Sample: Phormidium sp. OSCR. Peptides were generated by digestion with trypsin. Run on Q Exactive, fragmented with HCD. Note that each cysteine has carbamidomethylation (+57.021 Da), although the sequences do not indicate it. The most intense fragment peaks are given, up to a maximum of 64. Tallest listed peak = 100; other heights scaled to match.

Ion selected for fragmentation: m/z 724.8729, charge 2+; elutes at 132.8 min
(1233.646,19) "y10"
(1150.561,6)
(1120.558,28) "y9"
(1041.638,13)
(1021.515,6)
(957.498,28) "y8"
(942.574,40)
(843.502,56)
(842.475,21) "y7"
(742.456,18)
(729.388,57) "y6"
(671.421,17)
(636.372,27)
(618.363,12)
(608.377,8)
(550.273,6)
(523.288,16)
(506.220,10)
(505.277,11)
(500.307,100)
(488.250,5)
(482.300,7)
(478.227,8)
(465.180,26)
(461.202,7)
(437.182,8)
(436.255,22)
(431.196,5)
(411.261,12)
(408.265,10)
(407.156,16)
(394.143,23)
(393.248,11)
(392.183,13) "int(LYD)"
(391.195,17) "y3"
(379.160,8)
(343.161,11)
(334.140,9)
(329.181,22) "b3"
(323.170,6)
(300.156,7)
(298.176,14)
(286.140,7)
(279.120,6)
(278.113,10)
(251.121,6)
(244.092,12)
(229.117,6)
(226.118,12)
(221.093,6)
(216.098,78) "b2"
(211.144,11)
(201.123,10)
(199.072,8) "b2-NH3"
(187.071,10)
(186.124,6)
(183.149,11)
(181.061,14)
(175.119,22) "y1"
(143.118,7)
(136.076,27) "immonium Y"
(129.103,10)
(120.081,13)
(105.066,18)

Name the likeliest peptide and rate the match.
SQLYDLPQISER - 0.99